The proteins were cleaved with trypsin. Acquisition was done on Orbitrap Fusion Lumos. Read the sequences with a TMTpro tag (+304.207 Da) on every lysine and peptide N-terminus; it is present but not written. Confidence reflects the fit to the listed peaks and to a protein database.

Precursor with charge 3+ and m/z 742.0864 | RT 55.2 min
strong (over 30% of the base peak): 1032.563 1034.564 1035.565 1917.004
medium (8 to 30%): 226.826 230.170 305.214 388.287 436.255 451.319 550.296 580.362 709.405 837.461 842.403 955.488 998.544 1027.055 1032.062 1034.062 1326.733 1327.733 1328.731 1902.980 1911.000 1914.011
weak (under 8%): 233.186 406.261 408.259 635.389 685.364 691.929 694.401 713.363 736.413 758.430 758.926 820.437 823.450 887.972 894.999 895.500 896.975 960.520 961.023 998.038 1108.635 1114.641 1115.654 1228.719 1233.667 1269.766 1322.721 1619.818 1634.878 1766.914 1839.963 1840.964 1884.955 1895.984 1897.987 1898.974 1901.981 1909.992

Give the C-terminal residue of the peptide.
Lysine, written K.

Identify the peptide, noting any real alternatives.
MNYEIKQEEK [99%]

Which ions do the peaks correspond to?
- tag ion, 305.21
- a(1)+, 408.26
- b(1)+, 436.26
- y(1)+, 451.32
- b(2)+, 550.30
- y(2)+, 580.36
- y(5)++, 635.39
- a(3)+, 685.36
- y(6)++, 691.93
- b(6)++, 694.40
- y(3)+, 709.41
- b(3)+, 713.36
- p-NH3+++, 736.41
- b(7)++, 758.43
- b(7)++ iso1, 758.93
- y(4)-NH3+, 820.44
- y(4)+, 837.46
- b(4)+, 842.40
- y(9)++, 895.00
- y(9)++ iso1, 895.50
- b(5)+, 955.49
- y(5)+, 1269.77

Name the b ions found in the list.
b1, b2, b3, b4, b5, b6 and b7.